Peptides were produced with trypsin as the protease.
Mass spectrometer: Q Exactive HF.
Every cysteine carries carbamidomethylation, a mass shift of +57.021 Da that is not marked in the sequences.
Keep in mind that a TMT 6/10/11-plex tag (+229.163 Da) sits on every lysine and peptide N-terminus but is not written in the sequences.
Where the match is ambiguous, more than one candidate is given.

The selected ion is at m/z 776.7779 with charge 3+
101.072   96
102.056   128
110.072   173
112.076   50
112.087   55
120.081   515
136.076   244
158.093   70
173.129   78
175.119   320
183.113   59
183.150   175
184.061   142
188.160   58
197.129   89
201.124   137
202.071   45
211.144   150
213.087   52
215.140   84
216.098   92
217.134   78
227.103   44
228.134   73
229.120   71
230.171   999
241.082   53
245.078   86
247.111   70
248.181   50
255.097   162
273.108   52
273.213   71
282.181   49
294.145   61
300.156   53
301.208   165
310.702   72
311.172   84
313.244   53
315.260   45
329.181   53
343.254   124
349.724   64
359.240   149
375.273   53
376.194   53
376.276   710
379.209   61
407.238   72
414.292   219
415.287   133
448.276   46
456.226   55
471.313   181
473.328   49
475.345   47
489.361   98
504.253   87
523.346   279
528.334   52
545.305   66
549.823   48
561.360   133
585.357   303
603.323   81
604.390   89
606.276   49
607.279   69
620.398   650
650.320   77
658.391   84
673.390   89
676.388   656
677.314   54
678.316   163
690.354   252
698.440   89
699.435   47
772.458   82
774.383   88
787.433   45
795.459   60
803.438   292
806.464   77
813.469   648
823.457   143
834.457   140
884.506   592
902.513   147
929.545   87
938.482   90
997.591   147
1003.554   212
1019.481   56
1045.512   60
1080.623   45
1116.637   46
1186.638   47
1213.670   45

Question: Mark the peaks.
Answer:
* 175.119 = y1
* 376.194 = y3
* 504.253 = y4
* 603.323 = y5
* 690.354 = y6
* 803.438 = y7
* 902.513 = y8
* 1003.554 = y9
* 1116.637 = y10
* 343.254 = b1
* 471.313 = b2
* 585.357 = b3
* 698.440 = b4
* 813.469 = b5
* 884.506 = b6
* 997.591 = b7
* 158.093 = y1-NH3
* 549.823 = y10-H2O^2
* 795.459 = b5-H2O
* 1080.623 = b8-H2O
* 315.260 = a1
* 300.156 = int. LDA
* 311.172 = int. LTN-H2O
* 329.181 = int. LTN
* 101.072 = Imm-Q
* 112.087 = Imm-R-NH3
* 230.171 = whole tag

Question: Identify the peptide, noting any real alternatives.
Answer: LQNLDALTNLTVLSVQSNR, firm, 99%

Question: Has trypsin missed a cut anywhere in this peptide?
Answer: Missed cleavages: none.

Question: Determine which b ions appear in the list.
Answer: b1, b2, b3, b4, b5, b6 and b7.

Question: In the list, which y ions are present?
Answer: y1, y3, y4, y5, y6, y7, y8, y9 and y10.

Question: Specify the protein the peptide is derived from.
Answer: Protein phosphatase 1 regulatory subunit 7 (Ppp1r7, Q3UM45), residues 224 to 242.